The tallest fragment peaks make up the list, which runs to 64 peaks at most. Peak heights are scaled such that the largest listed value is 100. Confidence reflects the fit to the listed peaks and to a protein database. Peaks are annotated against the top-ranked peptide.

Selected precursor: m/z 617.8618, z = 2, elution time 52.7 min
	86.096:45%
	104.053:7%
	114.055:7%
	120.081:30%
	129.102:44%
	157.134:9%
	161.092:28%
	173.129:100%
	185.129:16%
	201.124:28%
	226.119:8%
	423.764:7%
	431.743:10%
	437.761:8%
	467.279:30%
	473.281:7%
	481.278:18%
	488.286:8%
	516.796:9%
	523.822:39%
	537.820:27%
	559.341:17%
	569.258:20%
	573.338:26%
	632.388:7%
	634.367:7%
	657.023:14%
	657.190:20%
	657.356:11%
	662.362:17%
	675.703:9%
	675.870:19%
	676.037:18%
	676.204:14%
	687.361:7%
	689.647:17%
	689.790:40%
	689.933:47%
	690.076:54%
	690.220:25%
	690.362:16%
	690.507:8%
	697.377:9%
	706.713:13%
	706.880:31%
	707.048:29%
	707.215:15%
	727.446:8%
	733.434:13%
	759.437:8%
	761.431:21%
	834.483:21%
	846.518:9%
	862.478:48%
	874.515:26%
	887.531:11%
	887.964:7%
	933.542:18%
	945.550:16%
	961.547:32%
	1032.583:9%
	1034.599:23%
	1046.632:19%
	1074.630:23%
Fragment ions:
| m/z | ion |
|---|---|
| 161.09 | y2 +AA |
| 759.44 | y7 |
| 887.53 | y8 +K |
| 1034.60 | y9 +F |
| 201.12 | b2 +SL |
| 632.39 | b5 +FKR |
| 733.43 | b6 +T |
| 862.48 | b7 +E |
| 431.74 | b7^2+ |
| 961.55 | b8 +V |
| 481.28 | b8^2+ |
| 1074.63 | b9 +L |
| 537.82 | b9^2+ |
| 573.34 | b10^2+ +A |
| 173.13 | a2 |
| 834.48 | a7 |
| 1046.63 | a9 |
| 86.10 | immonium L/I |
| 120.08 | immonium F |
What it could be:
* SLFKRTEVLAA [high]
PTMs: none
Calculated monoisotopic mass: 1233.7081 Da
Precursor error: +0.7 ppm
Intensity explained: 39%
Protein's organism: Homo sapiens
Observed mass: 1233.709 Da

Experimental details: The sample material stems from Homo sapiens. Conditions of this sample: run type: fraction series; strain: SK-N-MC expressing HLA-A*02:01; material: cells; health: Ewing sarcoma; treatment: interferon gamma; dose: 100 IU/mL; time: 24 h; extract: HLA class I peptides (bb7.2 immunoprecipitation); fraction: 10. No protease step here; the peptides were measured undigested. The spectra come from Orbitrap Fusion, and fragmentation was by HCD.